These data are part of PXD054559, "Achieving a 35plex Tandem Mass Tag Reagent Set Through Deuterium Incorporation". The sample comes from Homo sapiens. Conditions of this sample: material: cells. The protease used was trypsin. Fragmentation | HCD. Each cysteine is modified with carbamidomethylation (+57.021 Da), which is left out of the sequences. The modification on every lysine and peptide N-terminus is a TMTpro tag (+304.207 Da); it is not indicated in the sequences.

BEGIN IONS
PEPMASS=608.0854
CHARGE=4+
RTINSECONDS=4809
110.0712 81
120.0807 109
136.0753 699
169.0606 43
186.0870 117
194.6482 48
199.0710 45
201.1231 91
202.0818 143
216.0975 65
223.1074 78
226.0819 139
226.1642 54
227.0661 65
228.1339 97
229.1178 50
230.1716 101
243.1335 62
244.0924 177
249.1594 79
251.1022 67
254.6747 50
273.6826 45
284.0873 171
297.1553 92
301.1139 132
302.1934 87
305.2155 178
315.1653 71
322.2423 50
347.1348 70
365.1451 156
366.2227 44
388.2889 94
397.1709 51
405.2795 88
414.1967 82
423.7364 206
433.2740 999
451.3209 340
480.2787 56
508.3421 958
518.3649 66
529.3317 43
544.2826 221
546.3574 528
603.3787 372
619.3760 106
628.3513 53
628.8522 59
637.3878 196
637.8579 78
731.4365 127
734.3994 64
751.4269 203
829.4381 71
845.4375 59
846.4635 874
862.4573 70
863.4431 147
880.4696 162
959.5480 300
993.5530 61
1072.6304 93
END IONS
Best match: QLGQDLLNSYIENEGK, probability 99%
Modified residues: only the fixed ones; Precursor error: +1.2 ppm; Explained intensity: 81%; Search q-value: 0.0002; Measured neutral mass: 2428.312 Da
Marked peaks: 433.2740 -> b1, 508.3421 -> y2, 846.4635 -> b5, 136.0753 -> imm Y, 546.3574 -> b2, 603.3787 -> b3, 451.3209 -> y1, 959.5480 -> b6, 751.4269 -> y4, 637.3878 -> y3, 305.2155 -> tag ion, 244.0924 -> internal QD, 880.4696 -> y5, 365.1451 -> internal NSY, 863.4431 -> y5-NH3, 202.0818 -> internal NS, 301.1139 -> internal GQD, 731.4365 -> b4, 186.0870 -> internal GQ, 619.3760 -> y3-H2O, 228.1339 -> internal LN, 1072.6304 -> b7, 297.1553 -> internal LNS-H2O, 201.1231 -> internal DL-CO, 405.2795 -> a1, 414.1967 -> internal LGQD, 223.1074 -> internal SY-CO, 829.4381 -> b5-NH3, 315.1653 -> internal LNS, 347.1348 -> internal NSY-H2O, 862.4573 -> y5-H2O, 251.1022 -> internal SY, 518.3649 -> a2, 216.0975 -> internal QD-CO, 734.3994 -> y4-NH3, 243.1335 -> internal IE, 993.5530 -> y6, 226.1642 -> y1²⁺, 254.6747 -> y2²⁺, 229.1178 -> internal DL, 529.3317 -> b2-NH3